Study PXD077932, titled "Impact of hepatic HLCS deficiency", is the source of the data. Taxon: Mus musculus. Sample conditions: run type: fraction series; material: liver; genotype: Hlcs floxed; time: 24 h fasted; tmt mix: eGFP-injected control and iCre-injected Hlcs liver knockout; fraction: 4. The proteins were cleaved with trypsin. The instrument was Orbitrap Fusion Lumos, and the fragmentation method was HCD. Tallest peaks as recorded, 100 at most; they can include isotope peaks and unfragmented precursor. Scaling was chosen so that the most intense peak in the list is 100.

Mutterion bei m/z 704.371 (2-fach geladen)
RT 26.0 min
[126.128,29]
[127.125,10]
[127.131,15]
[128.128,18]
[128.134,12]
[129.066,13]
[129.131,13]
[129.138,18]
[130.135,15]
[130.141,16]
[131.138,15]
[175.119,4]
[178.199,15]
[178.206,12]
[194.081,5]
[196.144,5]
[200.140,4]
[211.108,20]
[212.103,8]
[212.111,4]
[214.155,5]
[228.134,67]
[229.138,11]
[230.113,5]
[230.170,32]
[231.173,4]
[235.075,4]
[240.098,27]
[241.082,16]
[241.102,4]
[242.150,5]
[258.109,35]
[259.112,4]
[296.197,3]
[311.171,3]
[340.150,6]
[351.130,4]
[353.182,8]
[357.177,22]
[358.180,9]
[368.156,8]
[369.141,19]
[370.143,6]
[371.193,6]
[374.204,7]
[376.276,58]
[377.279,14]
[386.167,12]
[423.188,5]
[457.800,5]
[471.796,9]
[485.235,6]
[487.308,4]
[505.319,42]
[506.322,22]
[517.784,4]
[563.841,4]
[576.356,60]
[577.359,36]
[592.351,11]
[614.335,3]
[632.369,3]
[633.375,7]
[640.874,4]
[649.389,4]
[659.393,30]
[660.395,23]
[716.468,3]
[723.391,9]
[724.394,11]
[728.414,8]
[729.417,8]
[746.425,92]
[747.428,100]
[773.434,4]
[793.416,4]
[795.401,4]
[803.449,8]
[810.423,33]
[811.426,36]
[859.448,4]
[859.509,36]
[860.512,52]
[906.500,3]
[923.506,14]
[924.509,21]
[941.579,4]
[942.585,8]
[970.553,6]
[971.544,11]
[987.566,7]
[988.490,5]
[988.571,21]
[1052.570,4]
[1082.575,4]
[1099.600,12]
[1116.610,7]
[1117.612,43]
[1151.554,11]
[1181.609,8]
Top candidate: VQEQLSM[+15.9949]AEK[+229.1629], near certain, 99%
Elemental formula: C56[13C]4H103N14[15N]O21S
Share of listed intensity explained: 56%
Backbone bonds with an ion: 8 of 9
Observed mass: 1406.727 Da
Residues the ladder does not order: V1-Q2
Peak assignments:
mz,ion
746.425,y5-CH4SO
228.134,b2
576.356,y3
376.276,y1
505.319,y2
859.509,y6-CH4SO
577.359,y3 iso1
810.423,y5
230.170,whole tag
659.393,y4-CH4SO
126.128,reporter
660.395,y4-CH4SO iso1
506.322,y2 iso1
357.177,b3
211.108,b2-NH3
128.128,reporter
129.138,reporter
130.141,reporter
130.135,reporter
127.131,reporter
131.138,reporter
377.279,y1 iso1
923.506,y6
129.131,reporter
386.167,QEQ internal
128.134,reporter
229.138,b2 iso1
127.125,reporter
358.180,b3 iso1
723.391,y4
353.182,EQL-H2O internal
368.156,QEQ-H2O internal
1116.610,y8-CH4SO
987.566,y7-CH4SO
485.235,b4
371.193,EQL internal
340.150,b3-NH3
212.111,b2-NH3 iso1
487.308,y2-H2O
200.140,a2
231.173,whole tag iso1